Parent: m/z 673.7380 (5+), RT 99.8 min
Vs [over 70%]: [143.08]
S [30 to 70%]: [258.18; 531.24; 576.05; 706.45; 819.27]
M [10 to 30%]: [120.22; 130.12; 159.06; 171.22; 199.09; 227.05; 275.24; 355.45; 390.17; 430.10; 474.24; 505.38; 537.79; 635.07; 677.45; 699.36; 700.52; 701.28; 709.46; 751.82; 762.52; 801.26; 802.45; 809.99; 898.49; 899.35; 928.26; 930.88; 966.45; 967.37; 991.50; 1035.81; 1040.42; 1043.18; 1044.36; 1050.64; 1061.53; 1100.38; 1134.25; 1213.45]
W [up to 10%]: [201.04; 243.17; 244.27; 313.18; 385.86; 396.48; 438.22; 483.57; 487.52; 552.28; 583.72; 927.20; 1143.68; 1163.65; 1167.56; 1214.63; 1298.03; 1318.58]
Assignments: imm(F) (120.22), y1-NH3 (130.12), a2 (143.08), imm(W) (159.06), b2 (171.22), y2-NH3 (258.18), y2 (275.24), y3 (390.17), y4 (505.38), y5 (576.05), b7 (700.52), y7 (762.52), y8-NH3 (802.45), y8 (819.27), y16²⁺ (898.49), y9 (966.45), b18²⁺ (967.37), y17²⁺ (991.50), b19²⁺ (1035.81), y10-H2O (1061.53), b20²⁺ (1100.38), y20²⁺ (1134.25), b21²⁺ (1143.68), b12 (1213.45), b12 iso1 (1214.63), y23²⁺ (1298.03)
Top candidate: AVFTGHSAVVEDVAWHLLHESLFGSVADDQK - near certain
Modifications: none; Elemental formula: C152H226N40O47; Monoisotopic mass: 3363.6524 Da; Precursor mass error: +0.4 ppm; Share of listed intensity explained: 52%; Bond coverage: 18 of 30; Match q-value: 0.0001; Protein: Histone-binding protein RBBP7 (rbbp7, Q8AVH1); Protein positions: 220-250; Measured neutral mass: 3363.654 Da

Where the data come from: The specimen is from Xenopus laevis. Sample details: material: egg extract; extract: biotinylated H3.3 N-terminal tail peptide pull-down, streptavidin beads. Proteins were subjected to digestion with trypsin. For these measurements the instrument was Orbitrap Fusion and fragmentation was done by HCD. Expect fragment mass errors of up to 0.5 m/z.